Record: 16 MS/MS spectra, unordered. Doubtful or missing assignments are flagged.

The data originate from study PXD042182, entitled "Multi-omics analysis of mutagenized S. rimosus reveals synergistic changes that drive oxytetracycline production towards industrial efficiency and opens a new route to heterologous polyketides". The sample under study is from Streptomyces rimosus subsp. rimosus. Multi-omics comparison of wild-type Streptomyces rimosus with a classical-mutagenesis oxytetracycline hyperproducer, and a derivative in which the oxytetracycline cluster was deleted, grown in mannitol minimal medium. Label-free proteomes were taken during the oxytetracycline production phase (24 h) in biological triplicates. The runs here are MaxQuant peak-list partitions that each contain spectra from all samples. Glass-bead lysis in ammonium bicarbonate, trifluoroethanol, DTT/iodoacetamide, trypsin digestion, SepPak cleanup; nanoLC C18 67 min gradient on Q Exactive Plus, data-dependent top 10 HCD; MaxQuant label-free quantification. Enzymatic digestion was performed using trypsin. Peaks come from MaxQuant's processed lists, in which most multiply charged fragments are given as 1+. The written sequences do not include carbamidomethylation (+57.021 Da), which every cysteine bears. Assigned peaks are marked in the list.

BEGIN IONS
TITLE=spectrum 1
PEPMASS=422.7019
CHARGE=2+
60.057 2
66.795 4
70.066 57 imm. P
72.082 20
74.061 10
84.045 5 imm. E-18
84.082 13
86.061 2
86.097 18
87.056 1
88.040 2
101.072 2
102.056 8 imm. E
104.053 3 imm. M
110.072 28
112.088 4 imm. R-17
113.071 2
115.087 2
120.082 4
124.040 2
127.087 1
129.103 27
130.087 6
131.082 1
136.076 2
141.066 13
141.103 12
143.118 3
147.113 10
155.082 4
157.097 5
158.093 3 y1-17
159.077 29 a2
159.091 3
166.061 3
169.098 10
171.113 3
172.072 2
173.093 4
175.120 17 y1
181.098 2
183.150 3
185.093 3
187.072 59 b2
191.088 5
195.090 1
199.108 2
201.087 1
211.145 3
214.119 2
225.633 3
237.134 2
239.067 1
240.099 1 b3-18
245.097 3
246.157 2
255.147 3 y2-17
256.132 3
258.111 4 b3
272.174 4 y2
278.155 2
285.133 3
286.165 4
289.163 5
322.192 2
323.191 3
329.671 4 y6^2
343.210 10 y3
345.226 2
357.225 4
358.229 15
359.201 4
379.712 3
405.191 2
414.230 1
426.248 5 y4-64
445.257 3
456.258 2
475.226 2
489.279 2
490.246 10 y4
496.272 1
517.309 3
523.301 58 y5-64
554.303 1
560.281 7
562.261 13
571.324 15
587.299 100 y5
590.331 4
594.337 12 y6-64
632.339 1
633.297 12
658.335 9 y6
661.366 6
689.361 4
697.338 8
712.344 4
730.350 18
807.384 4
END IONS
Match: GEAPM[Oxidation]APR
Match confidence: 85%
Also possible: other, probability 15%

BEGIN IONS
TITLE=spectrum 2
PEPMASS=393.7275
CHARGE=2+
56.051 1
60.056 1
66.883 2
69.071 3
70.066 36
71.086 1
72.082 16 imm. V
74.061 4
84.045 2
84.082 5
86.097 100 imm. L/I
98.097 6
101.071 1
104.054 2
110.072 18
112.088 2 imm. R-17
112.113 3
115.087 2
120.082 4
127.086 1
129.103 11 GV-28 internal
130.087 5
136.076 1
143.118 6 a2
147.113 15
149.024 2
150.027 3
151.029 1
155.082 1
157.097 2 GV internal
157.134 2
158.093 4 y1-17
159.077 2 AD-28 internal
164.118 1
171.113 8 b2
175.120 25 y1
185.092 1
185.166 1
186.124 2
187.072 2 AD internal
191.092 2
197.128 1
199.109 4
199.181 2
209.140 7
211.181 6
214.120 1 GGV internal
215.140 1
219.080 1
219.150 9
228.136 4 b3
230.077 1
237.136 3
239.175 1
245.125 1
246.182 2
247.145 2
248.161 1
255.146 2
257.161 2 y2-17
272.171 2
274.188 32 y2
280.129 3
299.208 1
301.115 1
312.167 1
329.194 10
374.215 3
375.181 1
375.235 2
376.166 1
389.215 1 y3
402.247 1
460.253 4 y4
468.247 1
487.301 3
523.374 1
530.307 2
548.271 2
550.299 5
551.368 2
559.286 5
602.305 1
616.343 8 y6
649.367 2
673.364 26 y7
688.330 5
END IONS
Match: IGGVADVR
Match confidence: 95%
Also possible: n/a

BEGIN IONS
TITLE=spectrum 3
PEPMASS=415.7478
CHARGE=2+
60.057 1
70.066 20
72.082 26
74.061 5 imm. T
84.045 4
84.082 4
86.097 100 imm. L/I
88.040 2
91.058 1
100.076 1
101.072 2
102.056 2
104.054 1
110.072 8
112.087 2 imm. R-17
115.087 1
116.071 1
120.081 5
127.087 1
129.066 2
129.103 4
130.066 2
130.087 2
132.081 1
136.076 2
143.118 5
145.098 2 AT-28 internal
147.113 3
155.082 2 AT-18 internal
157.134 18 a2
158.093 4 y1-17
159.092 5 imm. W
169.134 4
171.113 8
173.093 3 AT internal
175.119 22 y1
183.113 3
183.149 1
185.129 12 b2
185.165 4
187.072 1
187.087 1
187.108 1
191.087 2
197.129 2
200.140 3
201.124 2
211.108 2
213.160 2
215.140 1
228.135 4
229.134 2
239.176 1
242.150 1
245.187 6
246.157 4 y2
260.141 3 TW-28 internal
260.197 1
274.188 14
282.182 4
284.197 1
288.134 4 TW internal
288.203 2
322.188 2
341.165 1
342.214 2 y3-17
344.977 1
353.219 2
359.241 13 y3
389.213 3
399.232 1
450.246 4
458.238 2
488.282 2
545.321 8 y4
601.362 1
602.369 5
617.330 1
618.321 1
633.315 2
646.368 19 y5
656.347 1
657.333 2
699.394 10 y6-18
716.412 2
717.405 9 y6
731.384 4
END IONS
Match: LATWLAR
Match confidence: 95%
Also possible: n/a

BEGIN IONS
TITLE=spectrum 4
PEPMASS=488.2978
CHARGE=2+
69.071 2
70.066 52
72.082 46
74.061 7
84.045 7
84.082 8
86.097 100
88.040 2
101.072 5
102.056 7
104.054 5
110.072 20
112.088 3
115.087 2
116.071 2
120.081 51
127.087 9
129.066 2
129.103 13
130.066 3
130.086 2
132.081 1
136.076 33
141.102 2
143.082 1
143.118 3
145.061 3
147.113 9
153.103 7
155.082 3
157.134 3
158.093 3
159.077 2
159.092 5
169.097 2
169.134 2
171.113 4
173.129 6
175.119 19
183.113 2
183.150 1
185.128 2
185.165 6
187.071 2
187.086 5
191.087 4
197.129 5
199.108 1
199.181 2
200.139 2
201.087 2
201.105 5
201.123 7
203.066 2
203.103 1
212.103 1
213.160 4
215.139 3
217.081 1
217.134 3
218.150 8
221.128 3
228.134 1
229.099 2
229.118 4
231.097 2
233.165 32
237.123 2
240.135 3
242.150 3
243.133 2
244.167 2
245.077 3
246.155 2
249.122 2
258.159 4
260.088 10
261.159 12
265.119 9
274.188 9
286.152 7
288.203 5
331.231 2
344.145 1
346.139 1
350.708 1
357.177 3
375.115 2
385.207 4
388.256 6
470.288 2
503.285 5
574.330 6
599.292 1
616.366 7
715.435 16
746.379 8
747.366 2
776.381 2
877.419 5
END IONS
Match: no confident match

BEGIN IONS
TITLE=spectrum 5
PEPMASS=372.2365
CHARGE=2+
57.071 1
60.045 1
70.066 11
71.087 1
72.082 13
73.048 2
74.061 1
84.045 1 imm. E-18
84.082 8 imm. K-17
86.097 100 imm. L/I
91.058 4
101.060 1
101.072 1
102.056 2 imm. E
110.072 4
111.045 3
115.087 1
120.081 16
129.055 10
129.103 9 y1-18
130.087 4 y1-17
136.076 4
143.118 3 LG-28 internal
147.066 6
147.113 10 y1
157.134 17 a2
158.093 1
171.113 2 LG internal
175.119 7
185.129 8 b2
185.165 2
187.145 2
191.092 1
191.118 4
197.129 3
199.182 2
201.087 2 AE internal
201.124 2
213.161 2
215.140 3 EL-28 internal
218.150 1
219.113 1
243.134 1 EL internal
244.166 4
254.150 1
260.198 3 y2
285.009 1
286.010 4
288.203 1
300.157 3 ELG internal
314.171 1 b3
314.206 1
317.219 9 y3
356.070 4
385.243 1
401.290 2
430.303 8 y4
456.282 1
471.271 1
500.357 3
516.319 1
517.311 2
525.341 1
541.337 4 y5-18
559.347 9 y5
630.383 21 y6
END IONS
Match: LAELGLK
Match confidence: 95%
Also possible: n/a

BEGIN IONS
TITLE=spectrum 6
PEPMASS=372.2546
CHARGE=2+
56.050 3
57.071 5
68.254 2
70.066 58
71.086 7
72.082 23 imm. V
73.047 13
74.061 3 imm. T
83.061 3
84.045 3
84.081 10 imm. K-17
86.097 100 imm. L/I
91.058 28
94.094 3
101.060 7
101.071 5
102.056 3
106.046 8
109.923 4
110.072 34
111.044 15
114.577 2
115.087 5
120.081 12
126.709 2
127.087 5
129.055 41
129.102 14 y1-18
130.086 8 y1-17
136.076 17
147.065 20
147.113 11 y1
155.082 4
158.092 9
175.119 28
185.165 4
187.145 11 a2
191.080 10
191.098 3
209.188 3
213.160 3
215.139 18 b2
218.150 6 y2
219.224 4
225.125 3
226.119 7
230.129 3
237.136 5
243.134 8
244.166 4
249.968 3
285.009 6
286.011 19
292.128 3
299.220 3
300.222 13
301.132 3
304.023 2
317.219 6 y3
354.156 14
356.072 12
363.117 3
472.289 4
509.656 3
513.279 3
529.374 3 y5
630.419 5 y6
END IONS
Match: ITLVVAK
Match confidence: 70%
Also possible: other, probability 30%

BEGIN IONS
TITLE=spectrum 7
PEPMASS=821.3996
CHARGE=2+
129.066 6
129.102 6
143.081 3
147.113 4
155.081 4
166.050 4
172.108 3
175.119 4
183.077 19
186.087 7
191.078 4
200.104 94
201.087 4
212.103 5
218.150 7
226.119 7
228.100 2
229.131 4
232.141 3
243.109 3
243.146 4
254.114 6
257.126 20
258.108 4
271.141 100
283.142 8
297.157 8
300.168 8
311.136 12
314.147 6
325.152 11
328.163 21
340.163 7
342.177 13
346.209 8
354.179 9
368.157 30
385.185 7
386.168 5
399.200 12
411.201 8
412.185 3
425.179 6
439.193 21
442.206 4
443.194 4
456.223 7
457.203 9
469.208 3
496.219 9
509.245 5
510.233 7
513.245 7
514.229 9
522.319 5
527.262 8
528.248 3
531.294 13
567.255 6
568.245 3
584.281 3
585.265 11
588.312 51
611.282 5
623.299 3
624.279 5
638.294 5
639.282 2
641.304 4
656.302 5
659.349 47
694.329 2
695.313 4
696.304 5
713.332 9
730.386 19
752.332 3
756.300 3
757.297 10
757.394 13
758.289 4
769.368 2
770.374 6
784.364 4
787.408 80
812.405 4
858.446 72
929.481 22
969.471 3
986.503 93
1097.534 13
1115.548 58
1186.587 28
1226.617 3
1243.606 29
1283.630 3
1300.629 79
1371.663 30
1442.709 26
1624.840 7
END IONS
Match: unassigned

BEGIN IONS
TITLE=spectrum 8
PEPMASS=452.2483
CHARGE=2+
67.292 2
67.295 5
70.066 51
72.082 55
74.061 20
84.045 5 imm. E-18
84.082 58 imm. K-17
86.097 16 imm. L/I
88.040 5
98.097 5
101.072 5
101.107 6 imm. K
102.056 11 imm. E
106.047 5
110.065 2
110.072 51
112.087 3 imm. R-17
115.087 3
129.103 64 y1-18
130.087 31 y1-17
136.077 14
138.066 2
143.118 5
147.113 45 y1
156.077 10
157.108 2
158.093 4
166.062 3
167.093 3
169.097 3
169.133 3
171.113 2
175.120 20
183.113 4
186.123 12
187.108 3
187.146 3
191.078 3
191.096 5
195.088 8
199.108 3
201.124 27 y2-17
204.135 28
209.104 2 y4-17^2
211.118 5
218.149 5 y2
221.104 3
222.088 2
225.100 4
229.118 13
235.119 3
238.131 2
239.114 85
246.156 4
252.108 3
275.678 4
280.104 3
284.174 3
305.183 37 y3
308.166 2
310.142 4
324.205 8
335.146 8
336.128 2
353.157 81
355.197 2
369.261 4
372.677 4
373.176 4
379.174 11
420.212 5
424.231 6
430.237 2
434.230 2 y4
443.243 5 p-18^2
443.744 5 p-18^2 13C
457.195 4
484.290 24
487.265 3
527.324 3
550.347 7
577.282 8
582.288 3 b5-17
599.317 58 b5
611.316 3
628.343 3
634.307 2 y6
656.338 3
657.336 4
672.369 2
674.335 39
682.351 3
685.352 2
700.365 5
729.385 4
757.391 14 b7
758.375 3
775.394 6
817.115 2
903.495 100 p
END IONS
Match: LREAESAK
Match confidence: 65%
Also possible: other, probability 35%

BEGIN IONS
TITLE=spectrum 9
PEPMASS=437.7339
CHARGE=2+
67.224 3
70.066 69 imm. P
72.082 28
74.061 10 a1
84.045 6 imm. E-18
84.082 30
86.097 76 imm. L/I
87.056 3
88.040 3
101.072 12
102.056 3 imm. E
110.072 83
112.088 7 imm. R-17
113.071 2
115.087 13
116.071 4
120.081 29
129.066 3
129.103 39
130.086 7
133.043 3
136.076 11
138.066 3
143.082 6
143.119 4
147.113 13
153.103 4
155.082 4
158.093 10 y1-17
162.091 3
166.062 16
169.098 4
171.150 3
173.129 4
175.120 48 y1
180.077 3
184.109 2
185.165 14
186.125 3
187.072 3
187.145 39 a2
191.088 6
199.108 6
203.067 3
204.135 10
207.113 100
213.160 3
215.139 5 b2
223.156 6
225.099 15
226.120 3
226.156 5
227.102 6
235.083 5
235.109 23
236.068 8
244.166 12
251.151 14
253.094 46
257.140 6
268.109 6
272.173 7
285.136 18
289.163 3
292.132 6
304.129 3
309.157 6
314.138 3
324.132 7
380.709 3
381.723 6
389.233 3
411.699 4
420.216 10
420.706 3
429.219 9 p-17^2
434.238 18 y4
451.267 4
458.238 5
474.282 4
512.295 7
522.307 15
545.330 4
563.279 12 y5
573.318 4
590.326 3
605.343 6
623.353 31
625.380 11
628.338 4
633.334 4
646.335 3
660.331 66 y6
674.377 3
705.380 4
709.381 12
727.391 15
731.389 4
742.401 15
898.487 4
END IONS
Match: TLPESATR
Match confidence: 45%
Also possible: other, probability 55%

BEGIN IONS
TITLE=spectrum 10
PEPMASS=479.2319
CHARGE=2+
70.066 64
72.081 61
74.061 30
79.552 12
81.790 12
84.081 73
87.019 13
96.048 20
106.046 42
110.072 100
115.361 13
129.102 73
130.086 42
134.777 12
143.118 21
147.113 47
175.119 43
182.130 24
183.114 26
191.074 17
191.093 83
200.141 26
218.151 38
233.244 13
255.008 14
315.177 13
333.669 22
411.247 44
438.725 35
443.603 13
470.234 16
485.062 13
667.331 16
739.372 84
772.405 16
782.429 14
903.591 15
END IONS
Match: unknown

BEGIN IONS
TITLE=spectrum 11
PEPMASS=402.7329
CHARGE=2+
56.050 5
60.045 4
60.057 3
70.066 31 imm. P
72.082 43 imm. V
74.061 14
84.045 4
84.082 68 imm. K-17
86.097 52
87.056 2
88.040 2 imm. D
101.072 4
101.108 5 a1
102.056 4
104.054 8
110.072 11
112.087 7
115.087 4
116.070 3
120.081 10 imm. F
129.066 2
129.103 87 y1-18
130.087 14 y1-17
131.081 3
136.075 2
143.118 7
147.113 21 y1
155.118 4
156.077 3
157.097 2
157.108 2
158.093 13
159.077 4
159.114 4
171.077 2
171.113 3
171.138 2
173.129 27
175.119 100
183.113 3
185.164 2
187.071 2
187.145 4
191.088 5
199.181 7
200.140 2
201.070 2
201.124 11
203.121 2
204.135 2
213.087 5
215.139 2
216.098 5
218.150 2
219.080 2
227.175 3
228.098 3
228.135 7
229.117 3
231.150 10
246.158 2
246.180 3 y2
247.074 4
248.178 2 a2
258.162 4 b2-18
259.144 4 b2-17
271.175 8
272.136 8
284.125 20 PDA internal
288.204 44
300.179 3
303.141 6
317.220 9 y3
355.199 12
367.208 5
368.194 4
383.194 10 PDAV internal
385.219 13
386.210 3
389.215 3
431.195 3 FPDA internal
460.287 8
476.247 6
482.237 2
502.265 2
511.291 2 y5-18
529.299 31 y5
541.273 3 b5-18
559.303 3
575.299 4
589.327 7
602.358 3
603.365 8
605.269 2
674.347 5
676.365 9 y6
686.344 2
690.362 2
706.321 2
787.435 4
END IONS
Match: KFPDAVK
Match confidence: 75%
Also possible: other, probability 25%

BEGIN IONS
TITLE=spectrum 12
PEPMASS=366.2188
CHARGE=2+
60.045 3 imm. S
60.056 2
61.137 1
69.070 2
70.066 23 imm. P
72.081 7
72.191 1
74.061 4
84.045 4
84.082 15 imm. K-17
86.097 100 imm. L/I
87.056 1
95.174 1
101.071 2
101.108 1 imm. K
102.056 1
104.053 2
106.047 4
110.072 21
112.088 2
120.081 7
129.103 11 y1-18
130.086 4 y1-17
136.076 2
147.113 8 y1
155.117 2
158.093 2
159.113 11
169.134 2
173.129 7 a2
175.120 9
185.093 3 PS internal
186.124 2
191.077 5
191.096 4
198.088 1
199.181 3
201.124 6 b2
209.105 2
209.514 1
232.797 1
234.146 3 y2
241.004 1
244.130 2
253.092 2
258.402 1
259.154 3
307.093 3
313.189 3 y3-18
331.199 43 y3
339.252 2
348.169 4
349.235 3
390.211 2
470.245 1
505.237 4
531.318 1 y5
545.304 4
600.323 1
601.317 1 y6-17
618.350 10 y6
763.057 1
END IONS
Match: ISSIPSK
Match confidence: 70%
Also possible: other, probability 30%

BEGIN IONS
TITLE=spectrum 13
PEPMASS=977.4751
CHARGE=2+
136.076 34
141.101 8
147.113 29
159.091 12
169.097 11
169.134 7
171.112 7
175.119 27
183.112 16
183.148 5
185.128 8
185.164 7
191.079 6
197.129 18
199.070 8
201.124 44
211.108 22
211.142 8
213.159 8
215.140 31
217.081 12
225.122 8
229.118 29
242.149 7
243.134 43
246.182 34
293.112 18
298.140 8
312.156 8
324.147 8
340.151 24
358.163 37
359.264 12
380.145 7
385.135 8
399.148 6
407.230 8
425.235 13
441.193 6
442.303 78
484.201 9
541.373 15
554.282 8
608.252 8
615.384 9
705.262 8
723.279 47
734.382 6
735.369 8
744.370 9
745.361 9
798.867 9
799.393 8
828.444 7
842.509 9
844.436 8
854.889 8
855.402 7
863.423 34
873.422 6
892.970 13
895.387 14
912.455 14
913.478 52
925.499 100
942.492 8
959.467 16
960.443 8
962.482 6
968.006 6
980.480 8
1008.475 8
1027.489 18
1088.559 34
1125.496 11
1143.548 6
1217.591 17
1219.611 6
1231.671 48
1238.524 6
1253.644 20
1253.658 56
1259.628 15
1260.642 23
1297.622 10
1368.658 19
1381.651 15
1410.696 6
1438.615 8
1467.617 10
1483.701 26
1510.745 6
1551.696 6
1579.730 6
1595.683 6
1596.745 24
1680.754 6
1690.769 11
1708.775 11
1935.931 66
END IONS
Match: unidentified

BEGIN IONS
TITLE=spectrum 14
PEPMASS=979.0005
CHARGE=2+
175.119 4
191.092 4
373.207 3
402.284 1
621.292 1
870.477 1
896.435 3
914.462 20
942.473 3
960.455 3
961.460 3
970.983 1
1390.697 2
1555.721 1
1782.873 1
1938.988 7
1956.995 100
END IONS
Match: unidentified

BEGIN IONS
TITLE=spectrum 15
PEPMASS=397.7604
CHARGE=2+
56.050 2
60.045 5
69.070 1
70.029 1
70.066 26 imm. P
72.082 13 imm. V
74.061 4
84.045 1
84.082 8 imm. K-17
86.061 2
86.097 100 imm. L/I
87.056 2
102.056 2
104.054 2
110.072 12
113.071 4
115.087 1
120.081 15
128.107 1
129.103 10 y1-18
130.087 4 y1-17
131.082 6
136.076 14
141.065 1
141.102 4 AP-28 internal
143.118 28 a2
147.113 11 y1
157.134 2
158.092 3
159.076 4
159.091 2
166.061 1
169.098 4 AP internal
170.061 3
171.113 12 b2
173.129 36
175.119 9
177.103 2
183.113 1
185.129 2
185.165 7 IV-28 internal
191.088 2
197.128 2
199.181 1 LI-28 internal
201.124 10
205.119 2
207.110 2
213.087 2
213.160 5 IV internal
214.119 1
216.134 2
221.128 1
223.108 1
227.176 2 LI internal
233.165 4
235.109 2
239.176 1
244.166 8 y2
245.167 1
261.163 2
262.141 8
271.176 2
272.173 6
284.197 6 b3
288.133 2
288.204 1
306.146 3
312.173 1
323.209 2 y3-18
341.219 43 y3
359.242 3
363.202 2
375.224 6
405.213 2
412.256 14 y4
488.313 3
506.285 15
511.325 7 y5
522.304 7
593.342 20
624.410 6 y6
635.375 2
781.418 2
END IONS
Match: GLIVAPPK
Match confidence: 90%
Also possible: n/a

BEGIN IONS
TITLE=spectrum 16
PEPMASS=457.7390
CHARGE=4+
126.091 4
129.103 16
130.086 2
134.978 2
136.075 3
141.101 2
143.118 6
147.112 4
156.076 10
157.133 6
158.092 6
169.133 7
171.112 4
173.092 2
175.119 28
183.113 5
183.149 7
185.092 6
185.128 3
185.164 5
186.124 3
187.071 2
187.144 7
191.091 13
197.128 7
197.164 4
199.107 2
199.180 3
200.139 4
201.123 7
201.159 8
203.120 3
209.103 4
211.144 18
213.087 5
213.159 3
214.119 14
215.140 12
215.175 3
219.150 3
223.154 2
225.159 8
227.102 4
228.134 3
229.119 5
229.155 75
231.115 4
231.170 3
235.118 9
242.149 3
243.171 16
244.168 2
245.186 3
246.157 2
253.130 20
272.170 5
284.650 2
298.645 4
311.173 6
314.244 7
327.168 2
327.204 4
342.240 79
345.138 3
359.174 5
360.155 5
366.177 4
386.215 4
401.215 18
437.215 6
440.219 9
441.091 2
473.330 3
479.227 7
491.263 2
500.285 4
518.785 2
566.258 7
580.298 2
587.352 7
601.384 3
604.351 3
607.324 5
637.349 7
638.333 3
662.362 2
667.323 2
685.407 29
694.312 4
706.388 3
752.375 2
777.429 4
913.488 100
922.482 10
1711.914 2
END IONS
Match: none found